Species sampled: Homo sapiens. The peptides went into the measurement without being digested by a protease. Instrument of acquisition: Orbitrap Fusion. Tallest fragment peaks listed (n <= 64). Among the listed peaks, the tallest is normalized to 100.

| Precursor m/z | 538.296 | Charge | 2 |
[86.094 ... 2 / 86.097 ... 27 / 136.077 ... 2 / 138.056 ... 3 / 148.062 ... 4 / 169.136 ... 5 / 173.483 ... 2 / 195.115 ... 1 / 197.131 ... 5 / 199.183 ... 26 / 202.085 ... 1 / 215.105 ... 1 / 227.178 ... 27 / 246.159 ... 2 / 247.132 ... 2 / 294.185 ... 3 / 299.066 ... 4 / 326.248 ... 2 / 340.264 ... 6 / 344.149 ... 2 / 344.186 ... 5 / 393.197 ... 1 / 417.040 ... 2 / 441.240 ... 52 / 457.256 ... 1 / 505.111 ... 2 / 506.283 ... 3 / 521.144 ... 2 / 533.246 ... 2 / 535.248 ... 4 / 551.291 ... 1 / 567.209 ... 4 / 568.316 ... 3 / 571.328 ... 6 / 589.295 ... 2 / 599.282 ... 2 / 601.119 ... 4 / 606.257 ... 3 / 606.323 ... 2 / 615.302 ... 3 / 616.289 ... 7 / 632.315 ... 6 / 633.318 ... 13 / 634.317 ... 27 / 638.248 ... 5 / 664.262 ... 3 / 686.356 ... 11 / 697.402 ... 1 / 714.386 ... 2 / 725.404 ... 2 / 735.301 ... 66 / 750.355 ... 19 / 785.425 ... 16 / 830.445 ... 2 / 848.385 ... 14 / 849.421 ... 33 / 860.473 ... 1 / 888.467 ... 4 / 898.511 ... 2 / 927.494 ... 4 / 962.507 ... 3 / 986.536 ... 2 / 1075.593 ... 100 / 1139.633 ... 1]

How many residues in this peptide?
The peptide is 9 residues long.

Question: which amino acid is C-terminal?
A, that is, alanine.

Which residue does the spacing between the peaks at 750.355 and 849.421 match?
The residue matching the gap of 99.066 is valine (V), residue mass 99.068.

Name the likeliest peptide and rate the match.
* LLVDEIM(ox)RA (prob. 0.99)

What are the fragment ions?
mz,ion
86.097,immonium L/I
199.183,a(2)+
227.178,b(2)+
246.159,y(2)+
326.248,b(3)+
344.149,int. VDE
393.197,y(3)+
506.283,y(4)+
571.328,y(5)-CH4SO+
686.356,y(6)-CH4SO+
750.355,y(6)+
785.425,y(7)-CH4SO+
830.445,b(7)+
849.421,y(7)+
898.511,y(8)-CH4SO+
962.507,y(8)+
1075.593,prec+

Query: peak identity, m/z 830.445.
m/z 830.445 is due to b(7)+, that is, the first 7 residues (LLVDEIM), charge 1+.

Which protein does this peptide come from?
T-complex protein 1 subunit zeta (CCT6A, P40227), residues 516 to 524 (not unique: other genes encoding it, 1).

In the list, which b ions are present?
b2, b3 and b7.

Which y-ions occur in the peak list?
y2, y3, y4, y6, y7 and y8.